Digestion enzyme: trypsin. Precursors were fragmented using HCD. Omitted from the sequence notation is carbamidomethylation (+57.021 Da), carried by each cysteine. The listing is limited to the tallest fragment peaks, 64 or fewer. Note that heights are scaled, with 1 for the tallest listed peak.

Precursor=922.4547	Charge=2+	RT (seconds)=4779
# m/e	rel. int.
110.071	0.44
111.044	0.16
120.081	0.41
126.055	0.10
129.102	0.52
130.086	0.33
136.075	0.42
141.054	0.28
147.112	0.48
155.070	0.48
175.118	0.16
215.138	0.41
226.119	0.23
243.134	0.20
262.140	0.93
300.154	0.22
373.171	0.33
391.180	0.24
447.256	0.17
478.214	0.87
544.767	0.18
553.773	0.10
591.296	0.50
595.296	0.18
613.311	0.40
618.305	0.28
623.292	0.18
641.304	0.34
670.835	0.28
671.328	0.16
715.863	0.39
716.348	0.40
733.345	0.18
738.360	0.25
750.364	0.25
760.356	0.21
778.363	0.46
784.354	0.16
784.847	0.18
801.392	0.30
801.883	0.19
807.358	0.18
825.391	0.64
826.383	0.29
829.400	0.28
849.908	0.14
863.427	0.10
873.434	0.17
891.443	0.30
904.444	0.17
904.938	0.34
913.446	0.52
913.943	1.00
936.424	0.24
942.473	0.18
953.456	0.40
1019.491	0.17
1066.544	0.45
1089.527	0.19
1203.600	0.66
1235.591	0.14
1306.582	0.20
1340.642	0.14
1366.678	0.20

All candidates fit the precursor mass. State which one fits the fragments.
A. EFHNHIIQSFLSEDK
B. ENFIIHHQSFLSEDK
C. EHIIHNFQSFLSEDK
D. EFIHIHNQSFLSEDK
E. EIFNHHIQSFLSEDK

E: EIFNHHIQSFLSEDK. Matched b and y ions per candidate: 15 for A, 14 for B, 12 for C, 12 for D and 20 for E.

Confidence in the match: 0.99
Annotated peaks: y1 at 147.112, y2 at 262.140, y3 at 391.180, y4 at 478.214, y5 at 591.296, y6 at 738.360, y7 at 825.391, y8 at 953.456, y9 at 1066.544, y10 at 1203.600, y11 at 1340.642, y11^2 at 670.835, y13^2 at 801.392, b2 at 243.134, b5 at 641.304, b6 at 778.363, b7 at 891.443, b8 at 1019.491, b9^2 at 553.773, b11 at 1366.678, y1-H2O at 129.102, y1-NH3 at 130.086, y3-H2O at 373.171, y8-NH3 at 936.424, b5-H2O at 623.292, b6-H2O at 760.356, b7-H2O at 873.434, b9-NH3 at 1089.527, b9-H2O^2 at 544.767, b10-H2O at 1235.591, b10-H2O^2 at 618.305, a2 at 215.138, a5 at 613.311, a6 at 750.364, precursor-H2O^2 at 913.446, precursor-NH3^2 at 913.943, H immonium at 110.071, F immonium at 120.081